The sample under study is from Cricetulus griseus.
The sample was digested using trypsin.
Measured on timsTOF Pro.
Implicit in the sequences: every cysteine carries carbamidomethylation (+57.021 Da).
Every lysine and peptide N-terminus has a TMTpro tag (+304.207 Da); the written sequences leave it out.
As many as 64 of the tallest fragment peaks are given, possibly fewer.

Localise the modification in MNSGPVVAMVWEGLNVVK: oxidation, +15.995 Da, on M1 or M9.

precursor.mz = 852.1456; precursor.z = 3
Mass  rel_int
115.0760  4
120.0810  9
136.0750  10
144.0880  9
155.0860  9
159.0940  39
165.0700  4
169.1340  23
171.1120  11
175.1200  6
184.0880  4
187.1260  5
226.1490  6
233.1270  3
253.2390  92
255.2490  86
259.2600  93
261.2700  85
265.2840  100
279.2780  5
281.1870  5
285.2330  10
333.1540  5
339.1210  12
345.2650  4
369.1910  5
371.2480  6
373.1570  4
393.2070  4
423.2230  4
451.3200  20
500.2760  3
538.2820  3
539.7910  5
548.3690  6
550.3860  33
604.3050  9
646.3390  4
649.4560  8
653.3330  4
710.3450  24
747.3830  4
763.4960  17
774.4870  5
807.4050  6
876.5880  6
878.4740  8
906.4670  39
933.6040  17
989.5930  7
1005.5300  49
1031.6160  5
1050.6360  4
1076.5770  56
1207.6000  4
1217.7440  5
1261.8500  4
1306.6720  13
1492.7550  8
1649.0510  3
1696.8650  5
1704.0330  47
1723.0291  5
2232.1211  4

The site of modification is M1; the peptide is M[+15.9949]NSGPVVAMVWEGLNVVK. What is seen for b6 at 906.4670, b7 at 1005.5300 and b8 at 1076.5770 fits M1 and does not fit M9.

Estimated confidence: 90%
Fragment annotation:
1076.5770 → b8
1005.5300 → b7
159.0940 → imm W
906.4670 → b6
550.3860 → y2
710.3450 → b4
451.3200 → y1
933.6040 → y6
763.4960 → y4
1306.6720 → b10
878.4740 → a6
649.4560 → y3
1492.7550 → b11
807.4050 → b5
876.5880 → y5
1207.6000 → b9
653.3330 → b3